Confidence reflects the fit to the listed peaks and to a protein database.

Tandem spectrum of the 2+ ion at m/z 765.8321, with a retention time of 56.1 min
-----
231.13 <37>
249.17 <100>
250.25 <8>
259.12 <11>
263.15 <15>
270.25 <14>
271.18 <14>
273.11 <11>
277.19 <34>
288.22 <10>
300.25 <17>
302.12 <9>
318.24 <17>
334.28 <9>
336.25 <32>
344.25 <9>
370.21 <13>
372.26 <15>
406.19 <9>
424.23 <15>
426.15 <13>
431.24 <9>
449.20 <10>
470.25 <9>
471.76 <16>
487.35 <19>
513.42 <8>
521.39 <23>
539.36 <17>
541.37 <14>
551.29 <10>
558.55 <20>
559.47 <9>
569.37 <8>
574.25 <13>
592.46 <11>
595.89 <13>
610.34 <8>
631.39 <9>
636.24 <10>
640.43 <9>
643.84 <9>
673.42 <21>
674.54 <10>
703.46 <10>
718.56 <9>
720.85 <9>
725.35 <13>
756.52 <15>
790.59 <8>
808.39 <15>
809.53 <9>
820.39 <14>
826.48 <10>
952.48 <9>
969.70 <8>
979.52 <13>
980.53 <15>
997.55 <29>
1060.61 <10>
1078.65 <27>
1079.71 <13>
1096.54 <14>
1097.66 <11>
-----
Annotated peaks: y3 +STE = 336.25; b2 +EF = 277.19; b3 +F = 424.23; b4 +D = 539.36; b5 +A = 610.34; b6 +D = 725.35; b7 +T = 826.48; b9 +GN = 997.55; b10 +V = 1096.54; y2-H2O = 231.13; y3-H2O = 318.24; y6-NH3 = 631.39; b2-H2O = 259.12; b3-H2O = 406.19; b7-H2O = 808.39; b9-H2O = 979.52; y2 or a2 = 249.17; b7-H2O isotope = 809.53; b10 isotope = 1097.66
Sequence: EFFDADTGNVVSTE, probability 99%
PTMs: none | Elemental formula: C66H95N15O27 | Monoisotopic mass: 1529.6522 Da | Bonds covered: 9 of 13 | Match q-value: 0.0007 | Observed mass: 1529.650 Da | Order not shown by the fragments: E1-F2, G8-N9, S12-E14

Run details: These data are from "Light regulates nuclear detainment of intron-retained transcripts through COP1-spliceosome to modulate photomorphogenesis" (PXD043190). The biological material was derived from Arabidopsis thaliana. Proteolytic enzyme: trypsin. Instrument: Orbitrap Fusion; fragmentation: HCD. MS2 resolution: low (0.5 m/z tolerance).